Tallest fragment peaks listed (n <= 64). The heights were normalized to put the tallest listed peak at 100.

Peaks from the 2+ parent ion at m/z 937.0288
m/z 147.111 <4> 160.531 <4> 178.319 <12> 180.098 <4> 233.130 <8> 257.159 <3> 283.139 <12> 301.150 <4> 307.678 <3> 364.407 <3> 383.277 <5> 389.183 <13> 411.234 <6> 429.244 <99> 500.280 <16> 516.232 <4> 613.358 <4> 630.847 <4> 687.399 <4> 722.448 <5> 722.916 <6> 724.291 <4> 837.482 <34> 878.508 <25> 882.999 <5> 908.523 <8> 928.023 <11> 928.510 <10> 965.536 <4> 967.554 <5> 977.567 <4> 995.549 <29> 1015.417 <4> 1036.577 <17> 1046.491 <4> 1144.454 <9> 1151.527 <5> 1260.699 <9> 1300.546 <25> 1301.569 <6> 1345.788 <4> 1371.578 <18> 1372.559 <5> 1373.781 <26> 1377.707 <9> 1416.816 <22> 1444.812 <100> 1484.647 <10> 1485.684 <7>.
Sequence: IIRLPEDASPPALAPGQK
Estimated confidence: 0.99
Lower-ranked matches: none
Theoretical neutral mass: 1872.0469 Da | Precursor error: -2.1 ppm | Explained intensity: 75% | Measured neutral mass: 1872.043 Da | Order not shown by the fragments: I1-R3, P5-E6, P10-A12, P15-Q17
Explained peaks: 147.111 -> y1 | 429.244 -> y4 | 500.280 -> y5 | 613.358 -> y6 | 878.508 -> y9 | 965.536 -> y10 | 1036.577 -> y11 | 1377.707 -> y14 | 383.277 -> b3 | 722.448 -> b6 | 837.482 -> b7 | 908.523 -> b8 | 995.549 -> b9 | 1260.699 -> b12 | 630.847 -> b12++ | 1373.781 -> b13 | 687.399 -> b13++ | 1444.812 -> b14 | 722.916 -> b14++ | 257.159 -> y2-H2O | 411.234 -> y4-H2O | 967.554 -> a9 | 1345.788 -> a13 | 1416.816 -> a14 | 928.023 -> precursor-H2O++ | 928.510 -> precursor-NH3++ | 283.139 -> internal PGQ

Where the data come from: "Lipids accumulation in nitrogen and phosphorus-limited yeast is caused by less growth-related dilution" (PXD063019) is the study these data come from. The study covers Yarrowia lipolytica and Rhodotorula toruloides. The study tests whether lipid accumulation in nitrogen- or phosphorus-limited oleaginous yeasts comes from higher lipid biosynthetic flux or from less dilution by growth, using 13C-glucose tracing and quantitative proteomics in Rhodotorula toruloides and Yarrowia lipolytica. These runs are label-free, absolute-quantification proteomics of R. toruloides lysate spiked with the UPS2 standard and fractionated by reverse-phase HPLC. Recorded for this sample: strain: IFO0880; material: cells; method: label-free data-dependent acquisition, Orbitrap Fusion Lumos. Protease for the digest: trypsin. How were the ions fragmented? By HCD.